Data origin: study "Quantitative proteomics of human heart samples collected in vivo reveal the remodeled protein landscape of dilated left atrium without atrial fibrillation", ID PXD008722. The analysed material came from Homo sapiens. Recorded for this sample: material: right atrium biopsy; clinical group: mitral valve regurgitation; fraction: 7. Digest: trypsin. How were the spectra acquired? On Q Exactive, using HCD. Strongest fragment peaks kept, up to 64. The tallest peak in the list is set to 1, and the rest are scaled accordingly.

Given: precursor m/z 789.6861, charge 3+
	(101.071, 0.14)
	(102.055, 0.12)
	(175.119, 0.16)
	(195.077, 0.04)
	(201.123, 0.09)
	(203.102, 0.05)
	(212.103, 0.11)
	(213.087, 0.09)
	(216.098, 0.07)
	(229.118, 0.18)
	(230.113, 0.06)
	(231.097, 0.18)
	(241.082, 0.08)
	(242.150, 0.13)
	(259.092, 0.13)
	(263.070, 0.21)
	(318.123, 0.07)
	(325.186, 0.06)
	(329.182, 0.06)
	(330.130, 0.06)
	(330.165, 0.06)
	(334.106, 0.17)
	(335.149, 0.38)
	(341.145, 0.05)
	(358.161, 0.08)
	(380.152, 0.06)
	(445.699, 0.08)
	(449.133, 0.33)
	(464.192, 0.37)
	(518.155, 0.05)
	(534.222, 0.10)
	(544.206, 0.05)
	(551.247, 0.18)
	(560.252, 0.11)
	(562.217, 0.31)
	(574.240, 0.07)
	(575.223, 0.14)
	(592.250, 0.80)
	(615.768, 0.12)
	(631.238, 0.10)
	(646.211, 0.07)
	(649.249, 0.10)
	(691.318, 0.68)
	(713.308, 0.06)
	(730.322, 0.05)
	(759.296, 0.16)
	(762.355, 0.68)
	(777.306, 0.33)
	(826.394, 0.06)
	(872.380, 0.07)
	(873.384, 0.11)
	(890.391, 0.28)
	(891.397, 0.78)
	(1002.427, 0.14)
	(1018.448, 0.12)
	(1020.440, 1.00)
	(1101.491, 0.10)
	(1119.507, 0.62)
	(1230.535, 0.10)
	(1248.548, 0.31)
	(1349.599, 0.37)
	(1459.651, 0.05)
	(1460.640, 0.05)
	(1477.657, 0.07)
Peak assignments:
* 175.119 = y(1)
* 335.149 = y(2)
* 464.192 = y(3)
* 592.250 = y(4)
* 691.318 = y(5)
* 762.355 = y(6)
* 891.397 = y(7)
* 1020.440 = y(8)
* 560.252 = y(9) 2+
* 1349.599 = y(11)
* 1477.657 = y(12)
* 263.070 = b(2)
* 334.106 = b(3)
* 449.133 = b(4)
* 562.217 = b(5)
* 649.249 = b(6)
* 777.306 = b(7)
* 890.391 = b(8)
* 1018.448 = b(9)
* 1119.507 = b(10)
* 1248.548 = b(11)
* 318.123 = y(2)-NH3
* 574.240 = y(4)-H2O
* 575.223 = y(4)-NH3
* 873.384 = y(7)-H2O
* 1002.427 = y(8)-H2O
* 551.247 = y(9)-H2O 2+
* 615.768 = y(10)-H2O 2+
* 1460.640 = y(12)-NH3
* 730.322 = y(12)-H2O 2+
* 544.206 = b(5)-H2O
* 631.238 = b(6)-H2O
* 713.308 = b(7)-CH4SO
* 759.296 = b(7)-H2O
* 826.394 = b(8)-CH4SO
* 872.380 = b(8)-H2O
* 1101.491 = b(10)-H2O
* 1230.535 = b(11)-H2O
* 534.222 = a(5)
* 201.123 = int(LS)
* 203.102 = int(TE-CO)
* 212.103 = int(QT-H2O)
* 213.087 = int(TE-H2O)
* 216.098 = int(SQ)
* 229.118 = int(DL)
* 230.113 = int(QT)
* 231.097 = int(TE)
* 241.082 = int(EE-H2O)
* 242.150 = int(QL)
* 259.092 = int(EE)
* 329.182 = int(LSQ)
* 330.130 = int(EEA)
* 330.165 = int(TEV)
* 358.161 = int(EVE)
* 101.071 = immonium Q
* 102.055 = immonium E
Best hit: M[+15.9949]DADLSQLQTEVEEAVQEC[+57.0215]R
Reliability: 99%
Mods: oxidation on M1 and carbamidomethylation on C19
Chemical formula: C94H155N27O40S2
Calculated monoisotopic mass: 2366.0366 Da
Matched intensity: 96%
Bonds covered: 18 of 19
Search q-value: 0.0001